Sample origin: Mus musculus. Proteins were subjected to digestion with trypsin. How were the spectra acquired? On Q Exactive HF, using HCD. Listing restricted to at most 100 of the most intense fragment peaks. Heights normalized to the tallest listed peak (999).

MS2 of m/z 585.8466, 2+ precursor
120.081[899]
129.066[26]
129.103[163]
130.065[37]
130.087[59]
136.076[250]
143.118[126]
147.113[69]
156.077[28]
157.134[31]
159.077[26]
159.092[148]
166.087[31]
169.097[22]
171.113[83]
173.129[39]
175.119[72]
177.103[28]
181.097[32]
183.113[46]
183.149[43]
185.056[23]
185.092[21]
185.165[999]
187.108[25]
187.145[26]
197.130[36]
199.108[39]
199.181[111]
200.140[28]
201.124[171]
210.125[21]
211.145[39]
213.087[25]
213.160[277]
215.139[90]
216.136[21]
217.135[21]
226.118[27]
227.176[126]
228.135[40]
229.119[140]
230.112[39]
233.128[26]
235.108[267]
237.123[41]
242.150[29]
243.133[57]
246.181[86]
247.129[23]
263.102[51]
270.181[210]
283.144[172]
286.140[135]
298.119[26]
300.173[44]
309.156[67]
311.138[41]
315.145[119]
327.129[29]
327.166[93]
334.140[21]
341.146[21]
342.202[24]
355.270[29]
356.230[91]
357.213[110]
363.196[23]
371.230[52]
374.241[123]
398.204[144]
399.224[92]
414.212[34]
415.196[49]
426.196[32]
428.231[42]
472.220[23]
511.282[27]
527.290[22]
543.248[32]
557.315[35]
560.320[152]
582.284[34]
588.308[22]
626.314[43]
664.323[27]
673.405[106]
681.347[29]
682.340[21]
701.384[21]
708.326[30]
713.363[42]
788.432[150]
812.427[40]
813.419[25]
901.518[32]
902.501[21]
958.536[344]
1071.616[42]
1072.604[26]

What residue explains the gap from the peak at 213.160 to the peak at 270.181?
The difference is 57.021, which corresponds to glycine (G), residue mass 57.021.

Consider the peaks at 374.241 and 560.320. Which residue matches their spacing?
Subtraction gives 186.079, which matches the residue mass of tryptophan (W) (186.079).

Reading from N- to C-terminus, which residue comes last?
Lysine, written K.

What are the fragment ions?
185.165,a2
958.536,y8
213.160,b2
270.181,b3
129.103,y1-H2O
560.320,y4
788.432,y6
159.092,imm W
286.140,int(GLD)
374.241,y3
357.213,y3-NH3
673.405,y5
399.224,int(LGLD)
356.230,y3-H2O
246.181,y2
147.113,y1
130.087,y1-NH3
415.196,int(DLW)
428.231,int(LWQ)
1071.616,y9
414.212,int(WQV)
901.518,y7
342.202,int(LDL)

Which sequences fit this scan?
VLGLDLWQVK, 0.99